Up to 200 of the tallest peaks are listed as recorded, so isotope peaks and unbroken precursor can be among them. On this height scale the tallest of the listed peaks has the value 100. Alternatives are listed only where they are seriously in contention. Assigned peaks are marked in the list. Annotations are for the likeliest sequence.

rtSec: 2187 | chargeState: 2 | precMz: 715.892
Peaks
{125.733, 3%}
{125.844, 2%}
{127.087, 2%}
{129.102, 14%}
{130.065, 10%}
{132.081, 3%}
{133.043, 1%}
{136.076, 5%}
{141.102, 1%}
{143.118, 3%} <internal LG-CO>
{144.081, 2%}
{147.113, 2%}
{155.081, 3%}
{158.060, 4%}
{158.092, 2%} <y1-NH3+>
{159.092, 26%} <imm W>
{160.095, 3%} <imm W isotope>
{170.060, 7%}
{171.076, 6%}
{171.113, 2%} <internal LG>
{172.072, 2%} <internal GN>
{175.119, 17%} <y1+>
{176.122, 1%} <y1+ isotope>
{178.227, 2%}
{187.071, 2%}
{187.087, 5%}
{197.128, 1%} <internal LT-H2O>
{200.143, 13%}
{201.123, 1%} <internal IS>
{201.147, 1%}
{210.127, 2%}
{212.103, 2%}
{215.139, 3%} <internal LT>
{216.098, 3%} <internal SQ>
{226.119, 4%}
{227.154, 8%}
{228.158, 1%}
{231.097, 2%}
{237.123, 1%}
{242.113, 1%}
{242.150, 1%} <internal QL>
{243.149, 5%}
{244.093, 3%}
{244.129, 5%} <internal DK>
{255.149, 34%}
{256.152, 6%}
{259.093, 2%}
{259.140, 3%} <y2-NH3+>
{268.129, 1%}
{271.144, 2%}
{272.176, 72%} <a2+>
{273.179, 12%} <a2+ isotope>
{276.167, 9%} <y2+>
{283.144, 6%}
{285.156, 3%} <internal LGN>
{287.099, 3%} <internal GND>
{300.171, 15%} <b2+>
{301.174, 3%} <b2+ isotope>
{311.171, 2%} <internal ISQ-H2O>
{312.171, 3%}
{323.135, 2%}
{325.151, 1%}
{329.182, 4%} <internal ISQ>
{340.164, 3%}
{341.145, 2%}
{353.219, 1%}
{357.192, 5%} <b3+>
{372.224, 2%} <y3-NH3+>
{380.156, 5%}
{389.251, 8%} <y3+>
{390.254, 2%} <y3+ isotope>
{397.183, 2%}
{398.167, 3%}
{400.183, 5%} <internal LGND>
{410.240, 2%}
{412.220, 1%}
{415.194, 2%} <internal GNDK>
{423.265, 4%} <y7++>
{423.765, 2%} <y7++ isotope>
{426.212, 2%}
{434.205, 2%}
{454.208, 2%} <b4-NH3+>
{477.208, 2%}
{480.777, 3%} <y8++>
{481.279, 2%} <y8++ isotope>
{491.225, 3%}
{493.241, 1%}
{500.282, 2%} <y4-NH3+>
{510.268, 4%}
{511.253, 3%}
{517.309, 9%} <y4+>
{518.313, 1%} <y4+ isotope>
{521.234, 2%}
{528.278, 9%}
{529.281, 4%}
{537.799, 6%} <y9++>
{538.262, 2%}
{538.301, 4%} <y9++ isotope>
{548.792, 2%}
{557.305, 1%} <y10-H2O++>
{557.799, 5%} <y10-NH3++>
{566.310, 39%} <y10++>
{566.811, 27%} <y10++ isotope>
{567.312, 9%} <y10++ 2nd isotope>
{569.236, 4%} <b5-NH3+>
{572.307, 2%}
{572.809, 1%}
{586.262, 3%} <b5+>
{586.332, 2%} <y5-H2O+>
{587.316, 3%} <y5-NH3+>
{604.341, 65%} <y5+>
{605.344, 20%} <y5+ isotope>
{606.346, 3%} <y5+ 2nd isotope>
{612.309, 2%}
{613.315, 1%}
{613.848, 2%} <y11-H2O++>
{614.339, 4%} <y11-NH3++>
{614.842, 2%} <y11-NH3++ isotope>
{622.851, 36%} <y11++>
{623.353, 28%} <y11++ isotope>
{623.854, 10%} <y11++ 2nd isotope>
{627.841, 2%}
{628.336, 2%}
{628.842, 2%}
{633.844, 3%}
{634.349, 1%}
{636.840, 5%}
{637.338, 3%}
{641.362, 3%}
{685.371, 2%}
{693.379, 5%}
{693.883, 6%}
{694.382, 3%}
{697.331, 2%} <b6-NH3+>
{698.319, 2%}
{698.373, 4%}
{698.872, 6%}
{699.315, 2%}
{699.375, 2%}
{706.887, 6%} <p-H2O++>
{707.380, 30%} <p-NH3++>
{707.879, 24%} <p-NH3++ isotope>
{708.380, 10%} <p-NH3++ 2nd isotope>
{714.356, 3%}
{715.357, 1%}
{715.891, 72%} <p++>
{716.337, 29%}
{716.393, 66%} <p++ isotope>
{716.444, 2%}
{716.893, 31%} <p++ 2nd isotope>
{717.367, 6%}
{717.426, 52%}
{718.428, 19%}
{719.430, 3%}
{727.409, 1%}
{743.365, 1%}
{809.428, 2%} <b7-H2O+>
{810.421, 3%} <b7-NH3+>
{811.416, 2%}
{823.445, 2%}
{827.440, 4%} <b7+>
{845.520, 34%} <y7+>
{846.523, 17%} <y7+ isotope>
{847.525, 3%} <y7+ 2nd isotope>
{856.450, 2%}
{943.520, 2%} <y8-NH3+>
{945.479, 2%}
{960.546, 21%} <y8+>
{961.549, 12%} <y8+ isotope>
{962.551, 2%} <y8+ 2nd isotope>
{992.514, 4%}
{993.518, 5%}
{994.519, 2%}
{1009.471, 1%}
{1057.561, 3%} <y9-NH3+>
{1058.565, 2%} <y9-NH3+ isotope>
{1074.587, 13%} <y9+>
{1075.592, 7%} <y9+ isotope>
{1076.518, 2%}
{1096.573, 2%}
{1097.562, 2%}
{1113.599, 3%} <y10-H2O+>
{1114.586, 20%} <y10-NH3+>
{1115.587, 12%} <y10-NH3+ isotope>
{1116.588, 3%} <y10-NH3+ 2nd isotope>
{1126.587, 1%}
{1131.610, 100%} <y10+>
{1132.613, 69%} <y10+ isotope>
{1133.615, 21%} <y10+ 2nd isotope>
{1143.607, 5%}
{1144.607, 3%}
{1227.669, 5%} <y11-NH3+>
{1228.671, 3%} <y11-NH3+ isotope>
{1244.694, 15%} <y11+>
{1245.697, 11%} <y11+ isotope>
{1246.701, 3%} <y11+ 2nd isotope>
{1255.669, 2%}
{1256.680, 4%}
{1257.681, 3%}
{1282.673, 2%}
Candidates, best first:
#1 WLGNDKISQLTR [very high]
Molecular formula: C63H103N19O19 | Intensity explained: 72% | Cleavages seen: 10 of 11 | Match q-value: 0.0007 | Source protein: Fibrinogen beta chain (FGB, P02675) | Species: Homo sapiens | Measured neutral mass: 1429.769 Da | Cleavage: one end was not made by the enzyme | Order not fixed by the main ion series: K6-I7

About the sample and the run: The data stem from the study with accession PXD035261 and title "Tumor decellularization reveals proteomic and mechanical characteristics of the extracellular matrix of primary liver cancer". Organism of origin: Homo sapiens. For digestion, trypsin was used. Tandem mass spectra were obtained on Orbitrap Fusion Lumos by means of HCD fragmentation.